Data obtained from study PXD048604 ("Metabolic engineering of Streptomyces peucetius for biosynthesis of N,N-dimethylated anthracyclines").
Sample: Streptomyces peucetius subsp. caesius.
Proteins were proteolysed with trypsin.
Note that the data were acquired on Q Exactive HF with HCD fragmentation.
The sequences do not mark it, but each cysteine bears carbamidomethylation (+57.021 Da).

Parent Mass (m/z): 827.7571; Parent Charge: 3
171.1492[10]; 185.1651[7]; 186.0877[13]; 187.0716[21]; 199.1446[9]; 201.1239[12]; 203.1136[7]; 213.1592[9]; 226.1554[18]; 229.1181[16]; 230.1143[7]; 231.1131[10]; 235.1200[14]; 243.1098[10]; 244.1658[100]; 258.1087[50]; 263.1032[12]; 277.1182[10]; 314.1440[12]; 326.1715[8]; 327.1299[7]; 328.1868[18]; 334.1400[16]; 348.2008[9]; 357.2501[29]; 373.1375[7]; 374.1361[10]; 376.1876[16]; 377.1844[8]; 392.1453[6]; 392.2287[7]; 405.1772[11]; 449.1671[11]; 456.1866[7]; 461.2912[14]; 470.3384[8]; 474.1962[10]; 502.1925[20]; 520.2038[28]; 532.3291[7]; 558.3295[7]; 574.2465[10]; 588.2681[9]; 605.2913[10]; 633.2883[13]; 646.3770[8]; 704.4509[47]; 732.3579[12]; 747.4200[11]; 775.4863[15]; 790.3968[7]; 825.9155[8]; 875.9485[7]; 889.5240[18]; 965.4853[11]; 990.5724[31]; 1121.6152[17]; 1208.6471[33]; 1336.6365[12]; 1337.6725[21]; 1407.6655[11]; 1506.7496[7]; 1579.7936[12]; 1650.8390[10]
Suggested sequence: AGEFDIVVAGGQESMTNAPHLLPK
Confidence: very strong, 99%
Other candidates: none close
Formula: C109H173N29O35S
Theoretical neutral mass: 2480.2370 Da
Bond coverage: 16 of 23
Species: Streptomyces peucetius
Order not shown by the fragments: A1-E3, G10-E13, P19-H20, P23-K24
Marked peaks:
171.15	internal VV-28
185.17	internal IV-28
186.09	internal GQ
187.07	internal GE
199.14	internal VV
201.12	internal DI-28
213.16	internal IV
226.16	y2-18
229.12	internal DI
230.11	a3
235.12	internal PH
243.11	internal GGQ
244.17	y2
258.11	b3
263.10	internal FD
277.12	internal EF
314.14	internal AGGQ
328.19	internal DIV
334.14	internal GEF
348.20	internal PHL
357.25	y3
374.14	internal EFD-18
376.19	internal FDI
377.18	a4
392.15	internal EFD
405.18	b4
449.17	internal GEFD
461.29	internal PHLL
470.34	y4
502.19	b5-18
520.20	b5
605.29	a6
633.29	b6
704.45	y6
732.36	b7
775.49	y7
790.40	y15^2+
825.92	y16^2+
889.52	y8
990.57	y9
1121.62	y10
1208.65	y11
1579.79	y15
1650.84	y16